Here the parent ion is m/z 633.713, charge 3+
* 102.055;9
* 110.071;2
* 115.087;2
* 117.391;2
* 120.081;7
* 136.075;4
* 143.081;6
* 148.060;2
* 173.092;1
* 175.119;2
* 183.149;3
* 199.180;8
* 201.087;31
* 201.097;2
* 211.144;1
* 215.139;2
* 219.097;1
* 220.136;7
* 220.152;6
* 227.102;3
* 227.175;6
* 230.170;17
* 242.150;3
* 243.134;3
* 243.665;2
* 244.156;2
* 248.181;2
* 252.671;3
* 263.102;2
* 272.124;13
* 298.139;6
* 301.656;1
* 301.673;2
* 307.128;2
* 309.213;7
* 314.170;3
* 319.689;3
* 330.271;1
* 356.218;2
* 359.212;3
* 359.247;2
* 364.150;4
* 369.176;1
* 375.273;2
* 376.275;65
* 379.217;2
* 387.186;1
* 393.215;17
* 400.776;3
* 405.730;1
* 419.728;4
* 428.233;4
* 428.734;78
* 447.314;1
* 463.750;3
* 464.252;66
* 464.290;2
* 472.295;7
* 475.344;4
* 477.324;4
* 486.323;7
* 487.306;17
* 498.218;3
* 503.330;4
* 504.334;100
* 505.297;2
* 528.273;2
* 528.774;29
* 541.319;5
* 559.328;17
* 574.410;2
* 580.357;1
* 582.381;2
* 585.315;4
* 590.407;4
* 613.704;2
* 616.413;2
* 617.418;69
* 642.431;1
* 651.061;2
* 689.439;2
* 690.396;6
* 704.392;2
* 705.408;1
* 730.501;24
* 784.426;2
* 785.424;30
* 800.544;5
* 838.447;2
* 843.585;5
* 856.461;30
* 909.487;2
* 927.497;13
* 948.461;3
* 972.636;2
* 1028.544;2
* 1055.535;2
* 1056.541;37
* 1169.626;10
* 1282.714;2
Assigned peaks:
| m/z | ion |
|---|---|
| 102.055 | E immonium |
| 115.087 | internal AA-CO |
| 143.081 | internal AA |
| 173.092 | internal EA-CO |
| 199.180 | internal LL-CO |
| 201.087 | internal EA |
| 215.139 | internal EL-CO |
| 227.102 | internal PE |
| 227.175 | internal LL |
| 230.170 | whole tag |
| 242.150 | internal IQ |
| 243.134 | internal EL |
| 244.156 | y2-NH3^2 |
| 252.671 | y2^2 |
| 272.124 | internal EAA |
| 298.139 | internal PEA |
| 309.213 | y3^2 |
| 314.170 | internal AEL |
| 356.218 | internal ELL |
| 359.212 | b1 |
| 359.247 | y1-NH3 |
| 369.176 | internal PEAA |
| 376.275 | y1 |
| 472.295 | b2 |
| 486.323 | y2-H2O |
| 487.306 | y2-NH3 |
| 498.218 | internal PEAAE |
| 504.334 | y2 |
| 541.319 | b3-H2O |
| 559.328 | b3 |
| 617.418 | y3 |
| 705.408 | y11-H2O^2 |
| 730.501 | y4 |
| 785.424 | b5 |
| 838.447 | b6-H2O |
| 843.585 | y5 |
| 856.461 | b6 |
| 909.487 | b7-H2O |
| 927.497 | b7 |
| 972.636 | y6 |
| 1028.544 | a8 |
| 1056.541 | b8 |
| 1169.626 | b9 |
| 1282.714 | b10 |
Best match: (+229.16)-EISPEAAELLIQK(+229.16)
How sure: confident
Modified residues: a TMT 6/10/11-plex tag on the N-terminus and a TMT 6/10/11-plex tag on K13; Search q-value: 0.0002; Observed mass: 1898.117 Da
Probable co-eluting peptide: (+229.16)-QFAQEDLFDVVK(+229.16) (3+), giving y2 475.344, b2 505.297, y3 574.410, y4 689.439, b4 704.392, b6 948.461

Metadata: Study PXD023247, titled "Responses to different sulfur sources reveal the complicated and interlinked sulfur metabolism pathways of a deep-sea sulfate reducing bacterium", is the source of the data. Source organism: Oceanidesulfovibrio marinus. Digested with trypsin. The measurements used Q Exactive Plus as the mass spectrometer and HCD for fragmentation.